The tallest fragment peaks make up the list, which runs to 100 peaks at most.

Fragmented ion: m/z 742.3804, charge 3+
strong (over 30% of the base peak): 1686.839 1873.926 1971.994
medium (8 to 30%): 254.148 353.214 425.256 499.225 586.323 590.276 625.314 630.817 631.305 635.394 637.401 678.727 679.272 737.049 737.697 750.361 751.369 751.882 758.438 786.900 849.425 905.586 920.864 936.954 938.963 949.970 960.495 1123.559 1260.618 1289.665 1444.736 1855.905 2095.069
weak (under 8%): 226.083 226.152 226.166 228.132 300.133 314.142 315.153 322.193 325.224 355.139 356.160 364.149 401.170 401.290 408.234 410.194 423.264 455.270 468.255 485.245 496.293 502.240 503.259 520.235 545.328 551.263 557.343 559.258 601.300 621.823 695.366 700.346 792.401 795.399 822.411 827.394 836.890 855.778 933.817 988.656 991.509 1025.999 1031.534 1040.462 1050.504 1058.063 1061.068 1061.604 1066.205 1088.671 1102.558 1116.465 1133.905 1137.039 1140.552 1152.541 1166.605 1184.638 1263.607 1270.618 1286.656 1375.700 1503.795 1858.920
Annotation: 401.290 y3; 758.438 y6; 960.495 y8; 1123.559 y9; 1260.618 y10; 630.817 y10^2+; 1444.736 y12; 786.900 y14^2+; 1686.839 y15; 936.954 y16^2+; 1971.994 y17; 254.148 b2; 353.214 b3; 1102.558 b10; 1025.999 b18^2+; 1855.905 y16-NH3; 226.152 a2; 325.224 a3; 485.245 ALHY internal
Likeliest peptide: [+26.0157]-NLVWNAGALHYSDEVEIIR (confidence 85%); other (confidence 15%)
Precursor error: -3.7 ppm; Matched intensity: 39%; Cleavages seen: 11 of 18; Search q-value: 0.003; Source protein: Collagen alpha-1(VI) chain (Col6a1, Q04857); Position in protein: 82-100; Species: Mus musculus; Stretches of unproven order: N1-L2, A6-G7, A8-L9, S12-D13, E14-E16

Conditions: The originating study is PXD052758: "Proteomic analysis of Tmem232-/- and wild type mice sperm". The material is from Mus musculus. Sample conditions: material: sperm from caudal epididymis; time: 8 weeks old; multiplexed genotypes: Tmem232 knockout and wild type. Proteins were proteolysed with trypsin. MS instrument: timsTOF Pro. Fragment m/z values are singly charged equivalents where a charge could be assigned, and as recorded otherwise.